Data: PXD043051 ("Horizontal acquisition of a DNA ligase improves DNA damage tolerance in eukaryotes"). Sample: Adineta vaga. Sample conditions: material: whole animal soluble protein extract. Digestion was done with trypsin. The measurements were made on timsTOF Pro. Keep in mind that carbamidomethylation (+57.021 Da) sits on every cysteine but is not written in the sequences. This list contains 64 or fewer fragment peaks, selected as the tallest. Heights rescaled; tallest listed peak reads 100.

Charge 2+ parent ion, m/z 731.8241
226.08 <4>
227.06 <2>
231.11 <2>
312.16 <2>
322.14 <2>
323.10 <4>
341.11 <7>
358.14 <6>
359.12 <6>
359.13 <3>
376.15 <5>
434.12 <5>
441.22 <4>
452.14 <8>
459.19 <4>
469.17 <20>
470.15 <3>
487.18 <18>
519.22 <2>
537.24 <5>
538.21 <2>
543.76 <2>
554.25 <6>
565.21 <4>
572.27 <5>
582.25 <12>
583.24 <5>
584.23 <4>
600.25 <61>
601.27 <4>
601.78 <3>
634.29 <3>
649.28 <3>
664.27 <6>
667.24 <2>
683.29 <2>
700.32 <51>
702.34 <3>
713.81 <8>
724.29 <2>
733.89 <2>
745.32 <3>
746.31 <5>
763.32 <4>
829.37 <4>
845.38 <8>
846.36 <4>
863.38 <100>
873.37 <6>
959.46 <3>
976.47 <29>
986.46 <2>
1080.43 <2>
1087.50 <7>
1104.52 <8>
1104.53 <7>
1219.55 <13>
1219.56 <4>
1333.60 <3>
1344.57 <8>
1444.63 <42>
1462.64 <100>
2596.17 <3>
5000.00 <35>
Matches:
* EDNQIYVCEHR - 0.95
PTMs: only the fixed ones; Matched intensity: 60%; Cleavages seen: 6 of 10; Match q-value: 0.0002
Peaks accounted for: b2-18 at 227.06 | b3-18 at 341.11 | internal-DNQ at 358.14 | b3 at 359.12 | y3 at 441.22 | a4 at 459.19 | b4-18 at 469.17 | b4-17 at 470.15 | b4 at 487.18 | y8-18^2 at 543.76 | b5-18 at 582.25 | b5-17 at 583.24 | y4-17 at 584.23 | y9-17^2 at 601.27 | y5-17 at 683.29 | y5 at 700.32 | b6-18 at 745.32 | b6-17 at 746.31 | b6 at 763.32 | b7-17 at 845.38 | y6-17 at 846.36 | y6 at 863.38 | y7-17 at 959.46 | y7 at 976.47 | y8-17 at 1087.50 | y8 at 1104.53 | y10 at 1333.60 | p at 1462.64